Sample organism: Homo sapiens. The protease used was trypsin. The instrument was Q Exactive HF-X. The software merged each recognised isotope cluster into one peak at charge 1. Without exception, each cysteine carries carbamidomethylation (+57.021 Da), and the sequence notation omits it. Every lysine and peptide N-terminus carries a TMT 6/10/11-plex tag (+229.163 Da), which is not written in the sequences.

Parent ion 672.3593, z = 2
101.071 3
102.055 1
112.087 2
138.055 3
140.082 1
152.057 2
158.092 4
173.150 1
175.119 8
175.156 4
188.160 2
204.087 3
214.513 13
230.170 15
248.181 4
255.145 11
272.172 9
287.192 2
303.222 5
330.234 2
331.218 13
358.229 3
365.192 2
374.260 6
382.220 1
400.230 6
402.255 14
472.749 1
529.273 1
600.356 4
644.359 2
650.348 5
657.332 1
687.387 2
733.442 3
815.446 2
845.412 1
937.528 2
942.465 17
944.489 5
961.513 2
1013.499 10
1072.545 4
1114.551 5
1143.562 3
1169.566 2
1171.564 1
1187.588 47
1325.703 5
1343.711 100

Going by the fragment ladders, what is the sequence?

At charge 2+, a precursor m/z of 672.3593 gives a neutral mass of 1342.704 Da.

From a start of water plus a proton (19.018), the y ions read from the C-terminal end:
y1 175.119: +156.101 = R
y2 272.172: +97.053 = P
y3 400.230: +128.058 = Q
y4 529.273: +129.043 = E
y5 657.332: +128.059 = Q
y7 845.412: +188.080 = possibly G + M, or S + T (order not shown)
y8 942.465: +97.053 = P
y9 1013.499: +71.034 = A
Between the last y ion and the whole peptide (MH+): 330.21 = T with the terminal +229.16

b ladder (N-terminus first), start = proton (1.007):
b1 331.218: +330.211 = T with the terminal +229.16
b2 402.255: +71.037 = A
b4 600.356: +198.101 = possibly P + T (order not shown)
b5 687.387: +87.031 = S
b6 815.446: +128.059 = Q
b7 944.489: +129.043 = E
b8 1072.545: +128.056 = Q
Remainder from the last b ion to MH+ minus water: 253.16 = possibly P + R (order not shown)

The complement of y 845.412 lies 101.05 from b 600.356: T

matched_peptide = TAPTSQEQPR; calculated_mass = 1342.704 Da.

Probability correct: 99%
Interpreted peaks: 101.071 (immonium Q); 102.055 (immonium E); 112.087 (immonium R-NH3); 158.092 (y1-NH3); 175.119 (y1); 230.170 (tag ion); 255.145 (y2-NH3); 272.172 (y2); 303.222 (a1); 331.218 (b1); 374.260 (a2); 382.220 (y3-H2O); 400.230 (y3); 402.255 (b2); 529.273 (y4); 600.356 (b4); 657.332 (y5); 687.387 (b5); 815.446 (b6); 845.412 (y7); 942.465 (y8); 944.489 (b7); 1013.499 (y9); 1072.545 (b8); 1343.711 (prec)